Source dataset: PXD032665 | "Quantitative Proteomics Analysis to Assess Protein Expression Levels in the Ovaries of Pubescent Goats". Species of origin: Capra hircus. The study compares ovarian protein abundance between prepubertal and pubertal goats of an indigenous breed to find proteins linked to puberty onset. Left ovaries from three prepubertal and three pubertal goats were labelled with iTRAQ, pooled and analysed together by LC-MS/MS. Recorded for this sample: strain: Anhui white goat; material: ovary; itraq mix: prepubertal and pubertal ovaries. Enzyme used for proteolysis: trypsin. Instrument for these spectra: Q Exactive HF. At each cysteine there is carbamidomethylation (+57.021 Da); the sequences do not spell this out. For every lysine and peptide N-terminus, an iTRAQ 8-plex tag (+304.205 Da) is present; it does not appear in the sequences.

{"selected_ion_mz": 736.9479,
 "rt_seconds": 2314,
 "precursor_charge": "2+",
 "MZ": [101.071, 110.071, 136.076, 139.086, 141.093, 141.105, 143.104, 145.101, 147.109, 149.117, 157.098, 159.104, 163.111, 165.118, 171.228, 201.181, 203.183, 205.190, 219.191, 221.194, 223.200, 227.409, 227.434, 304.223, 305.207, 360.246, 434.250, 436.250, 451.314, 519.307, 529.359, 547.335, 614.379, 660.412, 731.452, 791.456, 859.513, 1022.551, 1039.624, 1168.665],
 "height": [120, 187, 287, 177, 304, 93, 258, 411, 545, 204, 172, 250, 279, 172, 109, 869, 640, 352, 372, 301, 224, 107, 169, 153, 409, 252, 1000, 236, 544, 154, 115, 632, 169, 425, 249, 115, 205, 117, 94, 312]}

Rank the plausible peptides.
EILAQYK
How sure: 98%

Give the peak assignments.
| m/z | ion |
|---|---|
| 101.071 | immonium Q |
| 136.076 | immonium Y |
| 305.207 | whole tag |
| 434.250 | b1 |
| 451.314 | y1 |
| 547.335 | b2 |
| 614.379 | y2 |
| 660.412 | b3 |
| 731.452 | b4 |
| 859.513 | b5 |
| 1039.624 | y6 |